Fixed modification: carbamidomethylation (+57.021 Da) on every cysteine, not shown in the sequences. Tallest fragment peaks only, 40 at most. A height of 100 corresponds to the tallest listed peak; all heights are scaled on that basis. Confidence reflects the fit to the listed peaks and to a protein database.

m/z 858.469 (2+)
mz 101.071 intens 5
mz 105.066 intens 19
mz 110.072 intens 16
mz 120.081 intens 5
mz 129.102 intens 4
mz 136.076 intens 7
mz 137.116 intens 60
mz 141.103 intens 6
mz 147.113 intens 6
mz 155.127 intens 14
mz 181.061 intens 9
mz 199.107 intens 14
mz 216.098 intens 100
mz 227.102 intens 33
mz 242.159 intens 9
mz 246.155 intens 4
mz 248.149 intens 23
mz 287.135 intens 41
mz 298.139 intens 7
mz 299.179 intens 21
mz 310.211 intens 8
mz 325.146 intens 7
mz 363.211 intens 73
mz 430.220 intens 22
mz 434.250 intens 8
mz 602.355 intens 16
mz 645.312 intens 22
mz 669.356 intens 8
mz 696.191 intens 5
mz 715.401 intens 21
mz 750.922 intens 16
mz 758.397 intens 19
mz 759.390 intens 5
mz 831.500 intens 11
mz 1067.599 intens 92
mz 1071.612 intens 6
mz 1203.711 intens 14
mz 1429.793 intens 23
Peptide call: SQAPEK(+8)PLVISQMGSK(+8) 0.99
Calculated mass: 1714.9259 Da; Matched intensity: 83%; Bonds covered: 10 of 15; Protein's organism: Homo sapiens; Order not fixed by the main ion series: S1-Q2, P4-E5, P7-V9, S11-Q12
Peak annotations:
101.071: imm Q
137.116: y(1)-H2O
155.127: y(1)
199.107: int PE-CO
216.098: b(2)
227.102: int PE
242.159: y(2)
287.135: b(3)
298.139: int APE
299.179: y(3)
310.211: int PLV
363.211: int PEK(+8)
430.220: y(4)
434.250: int APEK(+8)
602.355: y(11)++
645.312: y(6)
715.401: y(13)++
750.922: y(14)++
758.397: y(7)
1067.599: y(10)
1071.612: b(10)
1203.711: y(11)
1429.793: y(13)

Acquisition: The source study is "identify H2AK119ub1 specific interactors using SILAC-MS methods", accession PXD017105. The sample derives from Homo sapiens. Sample details: strain: HEK293T; material: nuclear extract pull-down; extract: mononucleosome pull-down, in-gel digest; bait: H2AK119ub1 mononucleosome and unmodified H2A mononucleosome mixed. Proteins were proteolysed with trypsin. Fragmentation: HCD; instrument: Q Exactive.